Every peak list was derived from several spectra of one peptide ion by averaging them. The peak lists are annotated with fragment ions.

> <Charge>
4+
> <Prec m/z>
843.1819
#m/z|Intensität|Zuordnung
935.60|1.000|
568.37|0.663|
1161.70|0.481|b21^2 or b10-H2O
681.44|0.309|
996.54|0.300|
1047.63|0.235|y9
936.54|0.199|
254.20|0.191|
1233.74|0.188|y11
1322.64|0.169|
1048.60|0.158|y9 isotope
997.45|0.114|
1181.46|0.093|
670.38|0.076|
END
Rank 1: HHQTYVNNANAALESLPEFAN(+0.98)LPVEEL(+6.02)ITK 15%; alternatively HHQTYVNNAN(+0.98)AALESLPEFANLPVEEL(+6.02)ITK 15%; alternatively HHQTYVNN(+0.98)ANAALESLPEFANLPVEEL(+6.02)ITK 15%; alternatively HHQTYVN(+0.98)NANAALESLPEFANLPVEEL(+6.02)ITK 15%
The site of the modification is ambiguous.

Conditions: Sampled organism(s): Escherichia coli. MS/MS fragmentation: HCD. Fragment masses are of low resolution, good to about 0.5 m/z.